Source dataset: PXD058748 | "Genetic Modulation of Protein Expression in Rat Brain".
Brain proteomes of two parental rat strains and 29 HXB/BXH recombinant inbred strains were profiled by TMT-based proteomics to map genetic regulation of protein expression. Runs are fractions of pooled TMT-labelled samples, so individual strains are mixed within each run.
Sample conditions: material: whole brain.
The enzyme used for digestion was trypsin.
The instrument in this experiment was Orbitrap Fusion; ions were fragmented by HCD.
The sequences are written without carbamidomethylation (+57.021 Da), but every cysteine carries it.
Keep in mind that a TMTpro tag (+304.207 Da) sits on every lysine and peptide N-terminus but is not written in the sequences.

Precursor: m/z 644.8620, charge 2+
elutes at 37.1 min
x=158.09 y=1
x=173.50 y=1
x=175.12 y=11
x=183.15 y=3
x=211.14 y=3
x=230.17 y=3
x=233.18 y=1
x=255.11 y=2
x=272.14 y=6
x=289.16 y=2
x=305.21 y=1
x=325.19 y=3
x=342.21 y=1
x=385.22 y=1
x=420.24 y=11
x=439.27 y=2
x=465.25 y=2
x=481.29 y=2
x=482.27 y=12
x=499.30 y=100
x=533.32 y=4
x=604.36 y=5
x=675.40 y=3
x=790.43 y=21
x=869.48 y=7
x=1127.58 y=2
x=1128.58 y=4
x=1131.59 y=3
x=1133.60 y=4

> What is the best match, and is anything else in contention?
1. DLAADPLNR (99%)

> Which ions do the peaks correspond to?
y1-NH3	158.09
y1	175.12
int PL-CO	183.15
int PL	211.14
y2-NH3	272.14
y2	289.16
cleaved tag	305.21
int PLN	325.19
y3-NH3	385.22
b1	420.24
y4-H2O	481.29
y4-NH3	482.27
y4	499.30
b2	533.32
b3	604.36
b4	675.40
b5	790.43
y8	869.48